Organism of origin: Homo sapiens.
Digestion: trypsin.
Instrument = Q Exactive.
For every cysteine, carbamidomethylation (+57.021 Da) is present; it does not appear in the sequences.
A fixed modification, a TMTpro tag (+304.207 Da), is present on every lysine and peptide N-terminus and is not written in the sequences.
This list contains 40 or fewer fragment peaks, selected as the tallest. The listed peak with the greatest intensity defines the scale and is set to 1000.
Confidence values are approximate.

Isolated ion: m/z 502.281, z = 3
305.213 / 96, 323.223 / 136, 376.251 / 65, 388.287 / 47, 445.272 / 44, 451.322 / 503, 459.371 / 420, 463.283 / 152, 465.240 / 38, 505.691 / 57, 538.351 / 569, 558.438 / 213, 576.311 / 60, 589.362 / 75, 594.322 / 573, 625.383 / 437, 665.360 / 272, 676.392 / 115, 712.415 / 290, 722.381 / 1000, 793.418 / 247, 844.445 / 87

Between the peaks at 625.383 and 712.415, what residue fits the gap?
Taking the difference yields 87.032, in agreement with serine (S), residue mass 87.032.

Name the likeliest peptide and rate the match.
1) ASMAGASSSK - 0.99

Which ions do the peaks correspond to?
| m/z | ion |
|---|---|
| 305.213 | cleaved tag |
| 376.251 | b(1) |
| 445.272 | b(2)-H2O |
| 451.322 | y(1) |
| 463.283 | b(2) |
| 538.351 | y(2) |
| 576.311 | b(3)-H2O |
| 594.322 | b(3) |
| 625.383 | y(3) |
| 665.360 | b(4) |
| 712.415 | y(4) |
| 722.381 | b(5) |
| 793.418 | b(6) |